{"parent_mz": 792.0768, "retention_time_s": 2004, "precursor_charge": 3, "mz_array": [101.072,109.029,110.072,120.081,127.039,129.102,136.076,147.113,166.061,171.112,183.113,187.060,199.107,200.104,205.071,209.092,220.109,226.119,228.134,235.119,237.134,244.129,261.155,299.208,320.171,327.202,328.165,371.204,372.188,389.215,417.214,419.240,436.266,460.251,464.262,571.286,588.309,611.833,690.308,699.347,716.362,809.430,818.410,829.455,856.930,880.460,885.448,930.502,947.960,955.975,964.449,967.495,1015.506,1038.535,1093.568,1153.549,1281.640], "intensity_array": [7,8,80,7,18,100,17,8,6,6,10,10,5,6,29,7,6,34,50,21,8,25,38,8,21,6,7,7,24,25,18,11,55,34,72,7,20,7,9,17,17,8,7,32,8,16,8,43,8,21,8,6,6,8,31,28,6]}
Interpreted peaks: a2 = 101.072; Imm-H = 110.072; Imm-F = 120.081; y1-H2O = 129.102; Imm-Y = 136.076; y1 = 147.113; int PT-CO = 171.112; int PT = 199.107; int QA = 200.104; b3 = 228.134; int HP = 235.119; int VH = 237.134; y2-NH3 = 244.129; y2 = 261.155; a4 = 299.208; b4 = 327.202; y3-H2O = 371.204; y3-NH3 = 372.188; y3 = 389.215; int PTFA = 417.214; a5 = 436.266; y4 = 460.251; b5 = 464.262; y5-NH3 = 571.286; y5 = 588.309; y6-NH3 = 699.347; y6 = 716.362; b8 = 809.430; y7 = 829.455; y15(2+) = 856.930; b9 = 880.460; b17-NH3(2+) = 885.448; y8 = 930.502; y17(2+) = 955.975; b10 = 967.495; y18-H2O(2+) = 1015.506; b11 = 1038.535; y9 = 1093.568; b12 = 1153.549; b13 = 1281.640
Peptide: AGVVHPTFASADKYTLQQAQNK
Match confidence: very strong
Also possible: -
Formula: C105H164N30O33; Monoisotopic mass: 2373.2077 Da; Precursor mass error: +0.4 ppm; Share of listed intensity explained: 82%; Backbone bonds with an ion: 18 of 21; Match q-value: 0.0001; Observed mass: 2373.209 Da; Cleavage: one end was not made by the enzyme; Residues the ladder does not order: A1-V3, P6-T7

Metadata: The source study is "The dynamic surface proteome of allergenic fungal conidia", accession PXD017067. The digest was prepared with trypsin. Mass spectrometer used: Q Exactive.